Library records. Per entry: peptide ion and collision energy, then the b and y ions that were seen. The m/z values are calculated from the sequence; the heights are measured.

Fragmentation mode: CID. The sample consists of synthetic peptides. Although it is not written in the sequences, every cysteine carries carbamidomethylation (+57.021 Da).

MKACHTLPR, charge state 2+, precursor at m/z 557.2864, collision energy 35
982.525,4 y8
939.454,14 b8
854.430,100 y7
842.401,32 b7
783.393,41 y6
729.317,13 b6
628.269,22 b5
623.362,41 y5
491.210,34 b4
486.303,37 y4
470.231,9 b8^2+
427.719,29 y7^2+
392.200,4 y6^2+
385.256,29 y3
365.162,2 b6^2+
331.180,15 b3
314.638,3 b5^2+
312.185,17 y5^2+
272.172,41 y2
260.143,18 b2
243.655,4 y4^2+
175.119,10 y1

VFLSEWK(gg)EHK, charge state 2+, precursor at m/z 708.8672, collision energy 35
1317.659,1 y9
1270.621,12 b9
1170.590,27 y8
1133.563,9 b8
1057.506,53 y7
1004.520,8 b7
970.474,23 y6
841.432,49 y5
762.382,3 b6
659.333,44 y9^2+
655.352,24 y4
635.814,5 b9^2+
585.799,100 y8^2+
576.303,5 b5
529.257,30 y7^2+
502.764,2 b7^2+
485.741,2 y6^2+
447.260,4 b4
421.219,3 y5^2+
413.214,7 y3
360.228,7 b3
284.172,7 y2
247.144,22 b2

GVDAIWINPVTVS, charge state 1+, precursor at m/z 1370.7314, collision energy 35
1313.710,1 y12
1265.689,100 b12
1166.620,19 b11
1065.573,14 b10
966.504,7 b9
915.493,8 y8
869.452,15 b8
755.409,9 b7
729.414,1 y7
642.325,4 b6
616.330,8 y6
502.287,2 y5

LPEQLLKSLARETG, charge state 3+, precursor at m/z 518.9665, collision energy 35
861.479,2 y8
822.508,7 b7
740.430,2 b13^2+
733.384,20 y7
721.404,100 y13^2+
694.413,13 b6
672.878,35 y12^2+
646.352,9 y6
608.356,13 y11^2+
581.329,9 b5
544.327,4 y10^2+
533.268,29 y5
487.785,7 y9^2+
468.245,4 b4
462.231,5 y4
455.274,2 b8^2+
431.243,7 y8^2+
367.196,4 y7^2+
211.144,4 b2

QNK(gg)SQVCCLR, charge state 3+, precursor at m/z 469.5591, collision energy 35
835.391,1 y6
707.333,31 y5
700.337,2 b5
639.806,4 y9^2+
616.779,2 b9^2+
608.264,100 y4
582.784,13 y8^2+
572.279,2 b4
560.237,1 b8^2+
485.247,2 b3
480.222,1 b7^2+
448.234,30 y3
418.199,4 y6^2+
400.206,12 b6^2+
354.170,21 y5^2+
350.672,4 b5^2+
304.636,31 y4^2+
288.203,5 y2
286.643,3 b4^2+
243.109,3 b2
224.620,3 y3^2+
175.119,4 y1

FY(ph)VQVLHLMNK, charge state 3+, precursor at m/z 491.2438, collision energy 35
1211.568,2 b9
1080.528,1 b8
982.550,1 y8
967.444,1 b7
854.492,16 y7
830.385,13 b6
755.423,19 y6
717.301,52 b5
662.828,59 y10^2+
642.339,63 y5
618.232,25 b4
606.288,16 b9^2+
541.313,100 y9^2+
505.280,40 y4
484.225,47 b7^2+
427.749,15 y7^2+
392.196,59 y3
391.105,79 b2
378.215,31 y6^2+
321.673,38 y5^2+
261.156,7 y2
253.144,2 y4^2+
147.113,4 y1

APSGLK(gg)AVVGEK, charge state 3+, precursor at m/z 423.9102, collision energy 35
838.478,5 b8
739.410,10 b7
668.373,12 b6
602.351,42 y6
599.843,24 y11^2+
562.309,3 b11^2+
551.317,50 y10^2+
531.314,36 y5
507.801,8 y9^2+
497.788,2 b10^2+
479.290,4 y8^2+
469.277,14 b9^2+
432.245,100 y4
426.235,9 b5
370.208,14 b7^2+
334.690,34 b6^2+
333.177,52 y3
313.151,5 b4
301.679,3 y6^2+
276.155,2 y2
266.160,7 y5^2+
256.129,2 b3
216.626,6 y4^2+
169.097,9 b2
147.113,4 y1

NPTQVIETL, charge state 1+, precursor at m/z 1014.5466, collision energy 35
900.504,12 y8
883.452,100 b8
803.451,4 y7
782.404,69 b7
702.403,7 y6
653.362,56 b6
540.278,36 b5
441.209,9 b4

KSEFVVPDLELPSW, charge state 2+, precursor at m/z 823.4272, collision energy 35
1441.757,2 b13
1257.672,69 b11
1154.609,1 y10
1144.589,13 b10
1055.541,18 y9
1015.546,5 b9
956.472,88 y8
902.462,3 b8
787.435,4 b7
744.393,2 y6
721.382,19 b13^2+
690.382,100 b6
677.866,3 b12^2+
631.309,3 y5
629.340,3 b11^2+
591.314,17 b5
502.266,8 y4
389.182,38 y3
292.129,4 y2